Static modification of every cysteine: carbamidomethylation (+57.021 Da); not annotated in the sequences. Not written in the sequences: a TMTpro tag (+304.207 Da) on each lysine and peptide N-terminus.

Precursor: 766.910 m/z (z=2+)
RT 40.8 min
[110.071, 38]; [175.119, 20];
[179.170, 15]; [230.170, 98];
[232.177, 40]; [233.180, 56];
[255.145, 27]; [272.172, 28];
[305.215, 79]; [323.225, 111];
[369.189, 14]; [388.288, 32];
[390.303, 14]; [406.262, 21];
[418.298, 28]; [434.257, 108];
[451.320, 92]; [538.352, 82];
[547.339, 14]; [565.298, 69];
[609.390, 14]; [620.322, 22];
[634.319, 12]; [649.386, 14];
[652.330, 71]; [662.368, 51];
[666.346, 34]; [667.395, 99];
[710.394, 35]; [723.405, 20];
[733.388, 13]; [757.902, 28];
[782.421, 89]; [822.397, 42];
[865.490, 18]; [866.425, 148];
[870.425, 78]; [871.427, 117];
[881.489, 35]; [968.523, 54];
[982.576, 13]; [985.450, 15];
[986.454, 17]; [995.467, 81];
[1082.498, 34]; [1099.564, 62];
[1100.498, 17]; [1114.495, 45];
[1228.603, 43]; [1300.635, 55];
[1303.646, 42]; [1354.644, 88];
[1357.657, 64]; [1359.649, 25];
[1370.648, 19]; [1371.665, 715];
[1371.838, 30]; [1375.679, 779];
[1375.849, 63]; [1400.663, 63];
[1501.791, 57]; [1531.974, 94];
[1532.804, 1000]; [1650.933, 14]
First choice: EMSVDESK
ID confidence: 0.99
PTMs: only the fixed ones
Explained intensity: 40%
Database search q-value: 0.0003
Protein: Leiomodin-1 (Lmod1, A0A0G2K0D3)
Residues: 83-90
Protein's organism: Rattus norvegicus
Order not fixed by the main ion series: none
Annotated peaks:
[110.071, 38] [unassigned]; [175.119, 20] [unassigned];
[179.170, 15] [unassigned]; [230.170, 98] [unassigned];
[232.177, 40] [unassigned]; [233.180, 56] [unassigned];
[255.145, 27] [unassigned]; [272.172, 28] [unassigned];
[305.215, 79] [tag ion]; [323.225, 111] [unassigned];
[369.189, 14] [unassigned]; [388.288, 32] [unassigned];
[390.303, 14] [unassigned]; [406.262, 21] [a1];
[418.298, 28] [unassigned]; [434.257, 108] [b1];
[451.320, 92] [y1]; [538.352, 82] [y2];
[547.339, 14] [unassigned]; [565.298, 69] [b2];
[609.390, 14] [unassigned]; [620.322, 22] [unassigned];
[634.319, 12] [b3-H2O]; [649.386, 14] [y3-H2O];
[652.330, 71] [b3]; [662.368, 51] [unassigned];
[666.346, 34] [unassigned]; [667.395, 99] [y3];
[710.394, 35] [unassigned]; [723.405, 20] [unassigned];
[733.388, 13] [b4-H2O]; [757.902, 28] [prec-H2O++];
[782.421, 89] [y4]; [822.397, 42] [unassigned];
[865.490, 18] [unassigned]; [866.425, 148] [b5];
[870.425, 78] [unassigned]; [871.427, 117] [unassigned];
[881.489, 35] [y5]; [968.523, 54] [y6];
[982.576, 13] [unassigned]; [985.450, 15] [unassigned];
[986.454, 17] [unassigned]; [995.467, 81] [b6];
[1082.498, 34] [b7]; [1099.564, 62] [y7];
[1100.498, 17] [unassigned]; [1114.495, 45] [unassigned];
[1228.603, 43] [unassigned]; [1300.635, 55] [unassigned];
[1303.646, 42] [unassigned]; [1354.644, 88] [unassigned];
[1357.657, 64] [unassigned]; [1359.649, 25] [unassigned];
[1370.648, 19] [unassigned]; [1371.665, 715] [unassigned];
[1371.838, 30] [unassigned]; [1375.679, 779] [unassigned];
[1375.849, 63] [unassigned]; [1400.663, 63] [unassigned];
[1501.791, 57] [unassigned]; [1531.974, 94] [unassigned];
[1532.804, 1000] [prec]; [1650.933, 14] [unassigned]

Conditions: Taxon: Rattus norvegicus. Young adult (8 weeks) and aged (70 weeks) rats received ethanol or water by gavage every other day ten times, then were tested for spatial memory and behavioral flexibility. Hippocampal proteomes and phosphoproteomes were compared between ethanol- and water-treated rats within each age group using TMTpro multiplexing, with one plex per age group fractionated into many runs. Recorded for this sample: material: hippocampus; time: aged (70 weeks old at start); tmt mix: ethanol gavage and water gavage rats; fraction: 15. Cleavage enzyme: trypsin. Source instrument: Q Exactive HF.